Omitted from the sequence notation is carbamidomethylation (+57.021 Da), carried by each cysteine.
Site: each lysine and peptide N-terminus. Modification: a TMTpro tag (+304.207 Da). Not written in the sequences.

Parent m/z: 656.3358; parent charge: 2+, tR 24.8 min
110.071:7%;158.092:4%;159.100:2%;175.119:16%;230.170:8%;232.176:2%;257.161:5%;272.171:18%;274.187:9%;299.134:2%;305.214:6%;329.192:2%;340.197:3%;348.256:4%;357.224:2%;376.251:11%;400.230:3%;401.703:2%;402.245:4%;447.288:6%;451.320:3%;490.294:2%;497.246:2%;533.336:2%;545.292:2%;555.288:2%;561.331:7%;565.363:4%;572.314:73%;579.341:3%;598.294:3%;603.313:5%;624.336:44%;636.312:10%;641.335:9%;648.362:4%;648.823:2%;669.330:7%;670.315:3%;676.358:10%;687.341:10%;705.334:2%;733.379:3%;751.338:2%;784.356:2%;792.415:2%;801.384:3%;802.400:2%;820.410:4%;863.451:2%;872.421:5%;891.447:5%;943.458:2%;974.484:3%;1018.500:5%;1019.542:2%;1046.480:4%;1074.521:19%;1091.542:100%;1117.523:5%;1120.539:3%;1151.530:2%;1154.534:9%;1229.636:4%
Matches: {"AANN[+0.9840]GSAM[+15.9949]VR": "high, 99%"}
Modified residues: deamidation on N4 and oxidation on M8; Matched intensity: 50%; Cleavages seen: 9 of 9; Protein: Enhancer of mRNA-decapping protein 4 (Edc4, Q3UJB9); Position in protein: 151-160; Taxon: Mus musculus; Measured neutral mass: 1310.657 Da; Stretches of unproven order: none
Identified fragments: 175.119 is y1; 274.187 is y2; 636.312 is y6; 751.338 is y7; 376.251 is b1; 447.288 is b2; 561.331 is b3; 676.358 is b4; 733.379 is b5; 820.410 is b6; 891.447 is b7; 158.092 is y1-NH3; 257.161 is y2-NH3; 357.224 is y3-CH4SO; 572.314 is y6-CH4SO; 687.341 is y7-CH4SO; 801.384 is y8-CH4SO; 872.421 is y9-CH4SO; 802.400 is b6-H2O; 974.484 is b8-CH4SO; 348.256 is a1; 533.336 is a3; 648.362 is a4; 792.415 is a6; 863.451 is a7; 624.336 is parent-CH4SO^2+; 305.214 is tag ion

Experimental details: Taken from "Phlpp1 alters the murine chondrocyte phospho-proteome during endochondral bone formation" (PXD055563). The sample under study is from Mus musculus. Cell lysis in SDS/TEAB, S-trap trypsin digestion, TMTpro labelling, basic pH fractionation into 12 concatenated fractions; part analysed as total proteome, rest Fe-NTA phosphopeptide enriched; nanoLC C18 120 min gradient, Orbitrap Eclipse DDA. Experimental condition: material: chondrocytes; extract: total protein (unenriched); fraction: 02. Digestion was done with trypsin.